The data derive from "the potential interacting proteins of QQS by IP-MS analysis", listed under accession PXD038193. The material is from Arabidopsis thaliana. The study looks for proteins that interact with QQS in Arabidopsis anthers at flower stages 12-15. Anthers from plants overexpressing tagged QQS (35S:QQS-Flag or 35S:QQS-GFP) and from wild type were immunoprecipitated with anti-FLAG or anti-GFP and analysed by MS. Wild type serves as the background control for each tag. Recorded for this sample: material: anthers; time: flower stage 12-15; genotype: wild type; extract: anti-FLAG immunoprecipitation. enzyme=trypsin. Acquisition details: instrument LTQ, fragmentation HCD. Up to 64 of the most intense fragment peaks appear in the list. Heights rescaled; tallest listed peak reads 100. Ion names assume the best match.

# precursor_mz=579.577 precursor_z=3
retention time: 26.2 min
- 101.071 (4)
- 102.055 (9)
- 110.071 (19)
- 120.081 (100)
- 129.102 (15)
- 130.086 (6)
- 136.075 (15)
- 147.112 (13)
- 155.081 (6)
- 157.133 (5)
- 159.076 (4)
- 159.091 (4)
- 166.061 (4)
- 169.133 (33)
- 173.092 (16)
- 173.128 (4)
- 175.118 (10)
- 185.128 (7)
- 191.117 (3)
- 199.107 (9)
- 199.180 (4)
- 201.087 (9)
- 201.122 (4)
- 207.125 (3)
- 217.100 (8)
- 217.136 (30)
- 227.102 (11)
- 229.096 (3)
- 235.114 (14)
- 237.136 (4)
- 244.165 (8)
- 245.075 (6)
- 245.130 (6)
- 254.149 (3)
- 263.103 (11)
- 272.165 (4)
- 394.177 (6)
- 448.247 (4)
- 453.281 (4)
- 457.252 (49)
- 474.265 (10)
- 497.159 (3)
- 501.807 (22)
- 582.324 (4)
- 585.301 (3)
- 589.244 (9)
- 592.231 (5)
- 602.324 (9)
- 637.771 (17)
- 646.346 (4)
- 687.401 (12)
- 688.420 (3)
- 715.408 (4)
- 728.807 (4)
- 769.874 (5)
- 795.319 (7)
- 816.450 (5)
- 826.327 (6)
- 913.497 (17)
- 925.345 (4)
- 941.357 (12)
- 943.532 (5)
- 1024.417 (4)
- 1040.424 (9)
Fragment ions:
m/z 120.08: F immonium
m/z 110.07: H immonium
m/z 637.77: y10++
m/z 941.36: y7
m/z 263.10: b2
m/z 175.12: y1
m/z 589.24: y9++
m/z 1040.42: y8
m/z 102.06: E immonium
m/z 795.32: y13++
m/z 826.33: y6
m/z 592.23: y4
m/z 728.81: y12-H2O++
Suggested sequence: FDEAPHVDSFC[Carbamidomethyl]C[Carbamidomethyl]PR
Probability correct: 0.99
Calculated mass: 1735.7083 Da
Bond coverage: 9 of 13
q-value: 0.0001
Neutral mass: 1735.709 Da